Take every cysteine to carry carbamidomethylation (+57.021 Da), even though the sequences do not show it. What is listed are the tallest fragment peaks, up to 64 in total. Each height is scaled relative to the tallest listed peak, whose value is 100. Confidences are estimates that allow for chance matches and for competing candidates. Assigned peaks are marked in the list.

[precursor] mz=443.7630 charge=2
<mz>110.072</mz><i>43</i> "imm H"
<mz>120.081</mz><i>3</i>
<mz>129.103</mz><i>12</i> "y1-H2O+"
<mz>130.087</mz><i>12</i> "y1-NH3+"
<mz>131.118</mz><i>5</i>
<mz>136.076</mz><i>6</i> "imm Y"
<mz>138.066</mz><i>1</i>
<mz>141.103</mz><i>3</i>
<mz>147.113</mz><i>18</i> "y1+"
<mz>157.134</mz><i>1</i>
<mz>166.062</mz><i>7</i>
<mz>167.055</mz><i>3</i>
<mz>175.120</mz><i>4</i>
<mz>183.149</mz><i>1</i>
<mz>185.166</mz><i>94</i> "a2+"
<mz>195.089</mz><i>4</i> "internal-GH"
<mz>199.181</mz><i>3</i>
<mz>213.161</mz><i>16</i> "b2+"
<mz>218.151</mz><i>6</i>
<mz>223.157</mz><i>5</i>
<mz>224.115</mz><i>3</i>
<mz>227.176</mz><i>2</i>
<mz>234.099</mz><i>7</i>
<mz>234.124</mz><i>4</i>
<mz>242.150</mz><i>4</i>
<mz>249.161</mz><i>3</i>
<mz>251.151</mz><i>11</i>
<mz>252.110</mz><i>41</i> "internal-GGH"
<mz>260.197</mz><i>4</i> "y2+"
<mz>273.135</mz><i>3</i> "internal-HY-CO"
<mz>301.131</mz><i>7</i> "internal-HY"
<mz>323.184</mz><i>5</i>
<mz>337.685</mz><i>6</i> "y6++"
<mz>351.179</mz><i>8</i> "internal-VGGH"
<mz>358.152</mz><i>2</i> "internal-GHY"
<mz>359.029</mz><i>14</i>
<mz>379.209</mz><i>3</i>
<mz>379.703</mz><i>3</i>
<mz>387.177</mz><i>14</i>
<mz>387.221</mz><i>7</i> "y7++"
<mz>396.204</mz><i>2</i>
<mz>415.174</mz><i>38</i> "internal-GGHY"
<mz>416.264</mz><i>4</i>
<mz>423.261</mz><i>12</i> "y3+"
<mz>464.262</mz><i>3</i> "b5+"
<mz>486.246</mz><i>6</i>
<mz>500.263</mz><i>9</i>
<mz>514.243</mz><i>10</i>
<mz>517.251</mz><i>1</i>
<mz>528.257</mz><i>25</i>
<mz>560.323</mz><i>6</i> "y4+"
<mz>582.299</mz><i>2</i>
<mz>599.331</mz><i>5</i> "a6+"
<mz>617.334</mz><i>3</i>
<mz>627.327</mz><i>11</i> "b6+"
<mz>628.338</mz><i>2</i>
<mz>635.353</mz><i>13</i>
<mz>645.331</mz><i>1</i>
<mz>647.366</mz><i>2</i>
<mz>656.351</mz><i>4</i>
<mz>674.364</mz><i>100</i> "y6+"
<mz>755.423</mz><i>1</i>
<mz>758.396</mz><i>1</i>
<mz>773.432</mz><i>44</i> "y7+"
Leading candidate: IVGGHYLK [almost certain]
Elemental formula: C42H67N11O10 | Calculated monoisotopic mass: 885.5072 Da | Mass error: +4.7 ppm | Backbone bonds with an ion: 6 of 7 | Source protein: Ras GTPase-activating protein 2 (RASA2, Q15283) | Species: Homo sapiens | Neutral mass: 885.511 Da

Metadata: Organism of origin: Homo sapiens. The sample: material: cells; extract: HLA class I bound peptides (immunoprecipitation); fraction: SCX fraction 3. The data were collected using HCD fragmentation.